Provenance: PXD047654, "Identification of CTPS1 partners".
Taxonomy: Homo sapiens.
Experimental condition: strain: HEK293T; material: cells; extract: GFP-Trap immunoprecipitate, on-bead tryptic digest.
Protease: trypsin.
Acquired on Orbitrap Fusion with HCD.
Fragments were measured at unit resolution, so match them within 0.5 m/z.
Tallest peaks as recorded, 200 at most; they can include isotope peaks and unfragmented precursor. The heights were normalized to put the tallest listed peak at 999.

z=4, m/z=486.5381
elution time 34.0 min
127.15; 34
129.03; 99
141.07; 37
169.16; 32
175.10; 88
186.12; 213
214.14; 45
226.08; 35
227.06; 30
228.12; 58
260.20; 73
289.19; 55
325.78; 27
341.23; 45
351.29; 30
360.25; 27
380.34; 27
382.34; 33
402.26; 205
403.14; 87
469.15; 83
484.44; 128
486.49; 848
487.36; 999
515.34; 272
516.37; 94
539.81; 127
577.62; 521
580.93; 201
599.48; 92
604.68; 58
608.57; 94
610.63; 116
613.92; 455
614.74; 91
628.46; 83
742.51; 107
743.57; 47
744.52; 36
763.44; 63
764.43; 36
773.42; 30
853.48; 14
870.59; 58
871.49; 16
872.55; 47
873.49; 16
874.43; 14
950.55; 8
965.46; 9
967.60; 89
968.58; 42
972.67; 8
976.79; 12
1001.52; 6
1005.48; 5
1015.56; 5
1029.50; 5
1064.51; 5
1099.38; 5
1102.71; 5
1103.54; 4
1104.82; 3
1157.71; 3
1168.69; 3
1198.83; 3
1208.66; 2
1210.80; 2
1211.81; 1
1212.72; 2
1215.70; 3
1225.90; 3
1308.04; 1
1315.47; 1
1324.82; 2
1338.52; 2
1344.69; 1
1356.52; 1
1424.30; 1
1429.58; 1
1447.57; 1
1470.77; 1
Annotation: y14+++ 577.62, y4 515.34, a2 186.12, y3 402.26, y8++ 484.44, y13+++ or y9-NH3++ 539.81, y15+++ 610.63, y6 742.51, y4 isotope 516.37, y8 967.60, y1 175.10, y5 628.46, y7 870.59, y2 289.19, y6 isotope 743.57, b2 214.14, y8 isotope 968.58, y7 isotope 871.49, y7-NH3 853.48, b8 976.79
Shortlist:
1. NVLHRDLKPQNLLINR [near certain, 99%]
Modified residues: none
Chemical formula: C85H147N29O23
Calculated monoisotopic mass: 1942.1225 Da
Mass error: +0.4 ppm
Backbone bonds with an ion: 10 of 15
Protein match: Cyclin-dependent kinase 5 (CDK5, Q00535)
Location: 121-136
Taxon: Homo sapiens
Measured neutral mass: 1942.123 Da